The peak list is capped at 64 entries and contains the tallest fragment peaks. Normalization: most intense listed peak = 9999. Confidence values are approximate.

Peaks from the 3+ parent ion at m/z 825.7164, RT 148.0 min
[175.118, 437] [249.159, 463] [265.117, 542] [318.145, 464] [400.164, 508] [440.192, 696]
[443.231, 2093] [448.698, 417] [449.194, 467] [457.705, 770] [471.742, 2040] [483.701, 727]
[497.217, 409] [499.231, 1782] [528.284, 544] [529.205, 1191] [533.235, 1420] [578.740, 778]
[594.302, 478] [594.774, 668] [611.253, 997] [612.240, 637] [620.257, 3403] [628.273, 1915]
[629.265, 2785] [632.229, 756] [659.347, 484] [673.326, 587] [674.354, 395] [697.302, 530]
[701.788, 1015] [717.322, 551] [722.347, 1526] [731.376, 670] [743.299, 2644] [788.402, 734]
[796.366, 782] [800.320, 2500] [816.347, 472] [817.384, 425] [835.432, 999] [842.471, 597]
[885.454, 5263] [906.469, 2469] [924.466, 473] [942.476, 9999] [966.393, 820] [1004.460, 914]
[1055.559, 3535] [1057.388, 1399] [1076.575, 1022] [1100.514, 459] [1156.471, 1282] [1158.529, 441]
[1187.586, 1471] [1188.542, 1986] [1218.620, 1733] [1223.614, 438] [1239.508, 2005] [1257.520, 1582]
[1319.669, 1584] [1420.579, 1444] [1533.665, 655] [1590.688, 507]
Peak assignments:
m/z 265.12: internal-TY
m/z 400.16: b4-H2O+
m/z 443.23: y9++
m/z 471.74: y10++
m/z 499.23: b5-H2O+
m/z 528.28: y11++
m/z 611.25: b6-NH3+
m/z 628.27: b6+
m/z 674.35: y6+
m/z 731.38: y7+
m/z 743.30: b7+
m/z 788.40: y8+
m/z 800.32: b8+
m/z 885.45: y9+
m/z 924.47: y10-H2O+
m/z 942.48: y10+
m/z 1055.56: y11+
m/z 1156.47: b11+
m/z 1218.62: y12+
m/z 1239.51: b12-H2O+
m/z 1257.52: b12+
m/z 1319.67: y13+
m/z 1420.58: b13+
m/z 1533.67: b14+
m/z 1590.69: b15+
Top hit: M[Oxidation]AAQVE[Dehydrated]DGPC[Carbamidomethyl]VTYIGPGGSGHFVK
Probability: 45%
Close rivals: M[Oxidation]AAQVED[Dehydrated]GPC[Carbamidomethyl]VTYIGPGGSGHFVK - 20%
The doubt is over which residue is modified.

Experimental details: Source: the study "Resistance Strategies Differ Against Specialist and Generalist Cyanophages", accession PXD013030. The sample: organism: Synechococcus; treatment: cyanophage infection. Protein cleavage by trypsin. MS instrument: Q Exactive | fragmentation: HCD.